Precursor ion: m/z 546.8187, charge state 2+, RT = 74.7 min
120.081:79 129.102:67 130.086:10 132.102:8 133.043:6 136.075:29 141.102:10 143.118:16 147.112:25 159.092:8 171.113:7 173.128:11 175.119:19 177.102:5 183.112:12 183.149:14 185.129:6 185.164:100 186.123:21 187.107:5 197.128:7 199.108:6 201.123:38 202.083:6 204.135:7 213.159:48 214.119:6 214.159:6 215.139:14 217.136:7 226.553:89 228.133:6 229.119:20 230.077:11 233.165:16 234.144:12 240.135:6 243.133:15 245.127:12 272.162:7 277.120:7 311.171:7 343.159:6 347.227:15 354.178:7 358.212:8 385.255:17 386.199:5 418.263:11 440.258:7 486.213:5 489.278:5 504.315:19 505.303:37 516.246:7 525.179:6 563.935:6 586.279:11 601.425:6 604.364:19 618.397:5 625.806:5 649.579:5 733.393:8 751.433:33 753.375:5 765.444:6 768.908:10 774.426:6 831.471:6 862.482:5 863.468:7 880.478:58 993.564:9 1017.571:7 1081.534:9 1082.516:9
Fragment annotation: 147.112 y1 | 234.144 y2 | 347.227 y3 | 418.263 y4 | 505.303 y5 | 604.364 y6 | 751.433 y7 | 880.478 y8 | 993.564 y9 | 213.159 b2 | 489.278 b4 | 129.102 y1-H2O | 130.086 y1-NH3 | 862.482 y8-H2O | 185.164 a2 | 272.162 internal-SAL | 120.081 imm(F)
Match: VLEFVSALSK
P(correct): 99%
PTMs: none
Monoisotopic mass: 1091.6227 Da
Mass error: +0.2 ppm
Explained intensity: 45%
Protein match: DUF3352 domain-containing protein (Ferpe_0476, H9UAS2)
Order taken from the database: none

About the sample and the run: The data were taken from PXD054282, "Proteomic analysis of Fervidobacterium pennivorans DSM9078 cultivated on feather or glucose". Sample organism: Fervidobacterium pennivorans DSM 9078. Conditions of this sample: strain: DSM 9078; genome: CP003260. The proteins were cleaved with trypsin. MS used: Orbitrap Exploris 480.